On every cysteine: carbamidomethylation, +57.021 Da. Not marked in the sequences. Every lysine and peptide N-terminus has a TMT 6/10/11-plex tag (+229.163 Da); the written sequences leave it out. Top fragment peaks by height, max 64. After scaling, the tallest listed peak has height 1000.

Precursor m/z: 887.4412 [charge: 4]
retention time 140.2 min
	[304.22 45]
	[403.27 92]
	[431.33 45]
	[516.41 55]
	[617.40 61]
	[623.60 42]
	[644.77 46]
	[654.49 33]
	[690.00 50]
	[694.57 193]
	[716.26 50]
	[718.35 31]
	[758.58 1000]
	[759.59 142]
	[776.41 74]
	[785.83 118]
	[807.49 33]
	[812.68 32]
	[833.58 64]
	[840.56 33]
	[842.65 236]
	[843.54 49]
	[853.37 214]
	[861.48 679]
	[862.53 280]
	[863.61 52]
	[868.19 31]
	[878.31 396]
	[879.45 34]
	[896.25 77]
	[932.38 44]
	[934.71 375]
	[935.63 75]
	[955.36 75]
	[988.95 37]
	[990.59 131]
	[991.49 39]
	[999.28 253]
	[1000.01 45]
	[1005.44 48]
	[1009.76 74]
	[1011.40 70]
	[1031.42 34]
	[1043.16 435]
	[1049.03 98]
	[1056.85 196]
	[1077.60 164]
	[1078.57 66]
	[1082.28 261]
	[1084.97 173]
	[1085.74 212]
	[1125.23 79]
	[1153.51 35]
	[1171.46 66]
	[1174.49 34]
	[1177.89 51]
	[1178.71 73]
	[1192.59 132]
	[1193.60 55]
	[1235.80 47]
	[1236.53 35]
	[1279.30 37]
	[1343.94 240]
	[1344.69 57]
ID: TVCIYGHLDVQPAALEDGWDSEPFTLVER (very strong, 99%)
PTMs: only the fixed ones
Elemental formula: C156[13C]4H241N38[15N]O50S
Mass error: +0.5 ppm
Share of listed intensity explained: 63%
Bonds covered: 16 of 28
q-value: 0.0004
Source protein: Cytosolic non-specific dipeptidase (CNDP2, Q96KP4)
Location: 93-121
Ion assignments: y2 = 304.22 | y3 = 403.27 | y4 = 516.41 | y5 = 617.40 | y7 = 861.48 | y7++ = 431.33 | y8 = 990.59 | y9 = 1077.60 | y10 = 1192.59 | y11++ = 690.00 | y12++ = 718.35 | y14++ = 840.56 | y16++ = 932.38 | b10++ = 694.57 | b11++ = 758.58 | b13++ = 842.65 | b14++ = 878.31 | b15++ = 934.71 | b16++ = 999.28 | b17++ = 1056.85 | b18++ = 1084.97 | b21++ = 1279.30 | b22++ = 1343.94 | y7 13C = 862.53 | y8 13C = 991.49 | y9 13C = 1078.57 | y10 13C = 1193.60

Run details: The sample material stems from Homo sapiens. Protein digestion was performed with trypsin. MS2 spectra: CID, acquired on Orbitrap Fusion Lumos. The fragment scans are low resolution (about ±0.5 m/z).